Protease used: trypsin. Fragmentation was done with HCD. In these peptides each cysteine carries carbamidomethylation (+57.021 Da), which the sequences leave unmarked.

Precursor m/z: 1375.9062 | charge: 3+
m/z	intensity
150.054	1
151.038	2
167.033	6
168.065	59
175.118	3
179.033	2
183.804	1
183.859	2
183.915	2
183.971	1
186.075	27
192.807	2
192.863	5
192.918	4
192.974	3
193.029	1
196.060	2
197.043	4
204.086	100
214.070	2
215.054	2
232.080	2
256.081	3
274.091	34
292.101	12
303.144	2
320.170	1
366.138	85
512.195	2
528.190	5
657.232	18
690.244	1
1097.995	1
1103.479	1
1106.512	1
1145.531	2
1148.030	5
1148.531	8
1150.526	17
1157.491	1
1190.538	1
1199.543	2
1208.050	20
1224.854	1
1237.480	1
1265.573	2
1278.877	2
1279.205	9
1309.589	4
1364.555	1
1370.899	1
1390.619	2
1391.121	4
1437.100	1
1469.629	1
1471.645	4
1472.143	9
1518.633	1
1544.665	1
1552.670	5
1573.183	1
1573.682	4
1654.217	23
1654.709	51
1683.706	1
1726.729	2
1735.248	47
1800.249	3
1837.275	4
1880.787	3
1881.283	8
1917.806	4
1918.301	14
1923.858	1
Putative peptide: YRGTAGNALMDGASQLMGENR carrying about 1914 Da of N-glycan of unsettled composition
Match confidence: strong, 90%
Observed mass: 4124.697 Da
Interpreted peaks: 168.065 -> HexNAc-2H2O, 175.118 -> y1+, 186.075 -> HexNAc-H2O, 204.086 -> HexNAc, 274.091 -> NeuAc-H2O, 292.101 -> NeuAc, 303.144 -> b2-NH3+, 320.170 -> b2+, 366.138 -> HexHexNAc, 528.190 -> Hex2HexNAc, 657.232 -> HexHexNAcNeuAc, 1106.512 -> Y0++, 1150.526 -> b11+, 1190.538 -> b12-NH3+, 1208.050 -> Y1++, 1309.589 -> Y2++, 1390.619 -> Y3++, 1391.121 -> Y3++ iso1, 1471.645 -> Y4++, 1472.143 -> Y4++ iso1, 1552.670 -> Y5++, 1923.858 -> b19+